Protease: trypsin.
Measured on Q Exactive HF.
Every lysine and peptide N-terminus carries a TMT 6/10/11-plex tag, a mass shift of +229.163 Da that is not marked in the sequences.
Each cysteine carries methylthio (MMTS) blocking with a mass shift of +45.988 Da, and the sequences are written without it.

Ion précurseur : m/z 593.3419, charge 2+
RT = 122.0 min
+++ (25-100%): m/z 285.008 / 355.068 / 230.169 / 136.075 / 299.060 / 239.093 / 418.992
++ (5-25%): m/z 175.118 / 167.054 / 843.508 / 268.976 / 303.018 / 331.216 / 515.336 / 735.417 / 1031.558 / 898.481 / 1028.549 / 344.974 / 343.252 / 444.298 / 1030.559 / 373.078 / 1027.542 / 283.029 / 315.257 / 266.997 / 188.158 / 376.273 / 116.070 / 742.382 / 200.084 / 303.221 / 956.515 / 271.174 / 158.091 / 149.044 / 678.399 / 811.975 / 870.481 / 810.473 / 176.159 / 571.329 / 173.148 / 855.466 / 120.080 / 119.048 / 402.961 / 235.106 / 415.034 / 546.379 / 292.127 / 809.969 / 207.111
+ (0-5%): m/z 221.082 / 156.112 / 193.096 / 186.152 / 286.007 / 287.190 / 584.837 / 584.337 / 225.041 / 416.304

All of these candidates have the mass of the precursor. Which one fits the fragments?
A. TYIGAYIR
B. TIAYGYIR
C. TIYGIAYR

(B)

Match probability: 99%
Ion assignments:
y1: 175.118
y6: 742.382
y7: 855.466
b1: 331.216
b2: 444.298
b3: 515.336
b4: 678.399
b5: 735.417
b6: 898.481
y1-NH3: 158.091
y2-NH3: 271.174
a1: 303.221
a2: 416.304
a6: 870.481
precursor-H2O++: 584.337
internal AYG: 292.127
immonium Y: 136.075
intact tag: 230.169
precursor-H2O++ M+1: 584.837